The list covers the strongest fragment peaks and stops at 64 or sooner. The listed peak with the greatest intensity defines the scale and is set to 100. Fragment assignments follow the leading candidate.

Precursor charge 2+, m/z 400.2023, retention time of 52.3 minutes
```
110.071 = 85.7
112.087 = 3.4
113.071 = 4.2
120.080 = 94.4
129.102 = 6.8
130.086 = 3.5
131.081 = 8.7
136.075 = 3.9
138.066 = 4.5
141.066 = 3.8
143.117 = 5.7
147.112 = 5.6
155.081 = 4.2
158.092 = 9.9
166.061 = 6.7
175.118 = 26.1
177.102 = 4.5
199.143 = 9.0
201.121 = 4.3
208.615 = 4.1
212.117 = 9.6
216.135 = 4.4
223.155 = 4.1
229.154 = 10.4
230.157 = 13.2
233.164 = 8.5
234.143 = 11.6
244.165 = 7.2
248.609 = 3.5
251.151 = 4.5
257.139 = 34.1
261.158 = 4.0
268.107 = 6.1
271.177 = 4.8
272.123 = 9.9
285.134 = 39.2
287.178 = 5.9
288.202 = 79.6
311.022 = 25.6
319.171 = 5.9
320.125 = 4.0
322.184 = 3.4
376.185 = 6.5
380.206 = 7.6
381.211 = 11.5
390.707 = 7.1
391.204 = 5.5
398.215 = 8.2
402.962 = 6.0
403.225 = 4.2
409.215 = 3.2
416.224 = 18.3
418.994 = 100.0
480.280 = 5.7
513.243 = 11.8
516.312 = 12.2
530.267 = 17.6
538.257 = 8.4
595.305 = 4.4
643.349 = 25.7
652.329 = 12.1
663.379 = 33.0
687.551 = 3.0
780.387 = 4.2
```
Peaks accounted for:
120.080 → F immonium
129.102 → y(1)-H2O+
130.086 → y(1)-NH3+
147.112 → y(1)+
177.102 → a(2)+
216.135 → y(2)-H2O+
234.143 → y(2)+
320.125 → b(3)+
381.211 → y(3)+
391.204 → p-H2O++
480.280 → y(4)+
595.305 → y(5)+
652.329 → y(6)+
Candidate: FGDVFSK
Conf.: very strong, 99%
Bond coverage: 6 of 6
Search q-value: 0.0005

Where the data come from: Taxon: Arabidopsis thaliana. The study asks how blue light intensity reaches the Arabidopsis circadian clock, showing that CRY2 binds the clock protein PRR9 and limits its phosphorylation. Immunoprecipitation-mass spectrometry of PRR9-GFP from blue-light-exposed transgenic seedlings, in biological replicates, was used to map in vivo PRR9 phosphorylation sites. Two-week-old PRR9:PRR9-GFP seedlings, 5 h blue light; GFP-Trap immunoprecipitation, on-bead trypsin digestion; 20 cm EASY-Spray C18 nanoLC, 75 min gradient; Orbitrap Fusion Lumos DDA with HCD; Proteome Discoverer 2.4 with phosphorylation as variable modification. Conditions of this sample: genotype: PRR9:PRR9-GFP transgenic; material: seedlings; treatment: blue light 40 µmol m-2 s-1; time: 5 h blue light from ZT0 (ZT5); medium: MS medium with 3% sucrose; extract: GFP-Trap immunoprecipitation of PRR9-GFP, on-bead trypsin digest. The proteins were cleaved with trypsin. Spectra were acquired by HCD fragmentation; the instrument was Orbitrap Fusion Lumos.